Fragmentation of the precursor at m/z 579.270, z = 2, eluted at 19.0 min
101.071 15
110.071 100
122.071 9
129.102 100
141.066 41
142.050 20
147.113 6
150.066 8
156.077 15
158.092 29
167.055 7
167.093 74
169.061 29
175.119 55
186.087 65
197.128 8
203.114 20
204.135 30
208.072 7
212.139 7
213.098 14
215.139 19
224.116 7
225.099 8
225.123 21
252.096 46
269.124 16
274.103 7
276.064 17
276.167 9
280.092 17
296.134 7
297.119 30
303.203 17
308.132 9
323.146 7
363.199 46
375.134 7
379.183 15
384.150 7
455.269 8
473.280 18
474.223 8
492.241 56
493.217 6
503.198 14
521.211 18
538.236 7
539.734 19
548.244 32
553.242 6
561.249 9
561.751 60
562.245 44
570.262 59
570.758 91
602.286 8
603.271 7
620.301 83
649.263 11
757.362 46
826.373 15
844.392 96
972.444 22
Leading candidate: (+57.02)-QQSHQESTR, probability 0.75
Measured neutral mass: 1156.525 Da
Fragment assignments: 110.071 [imm(H)], 844.392 [y7], 570.758 [precursor-NH3^2], 620.301 [y5], 186.087 [b1], 570.262 [precursor-H2O^2], 492.241 [y4], 175.119 [y1], 757.362 [y6], 363.199 [y3], 297.119 [b2-NH3], 158.092 [a1], 972.444 [y8], 521.211 [b4-NH3], 379.183 [y6^2], 101.071 [imm(Q)], 826.373 [y7-H2O], 649.263 [b5-NH3], 276.167 [y2], 225.099 [int SH], 602.286 [y5-H2O], 296.134 [b2-H2O], 538.236 [b4], 603.271 [y5-NH3], 384.150 [b3-NH3]

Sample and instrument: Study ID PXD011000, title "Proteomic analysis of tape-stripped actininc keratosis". The analysed material came from Homo sapiens. The sample: material: skin stratum corneum (tape strip); clinical group: actinic keratosis lesion. Proteolysis was carried out with trypsin. The instrument in this experiment was Q Exactive; ions were fragmented by HCD.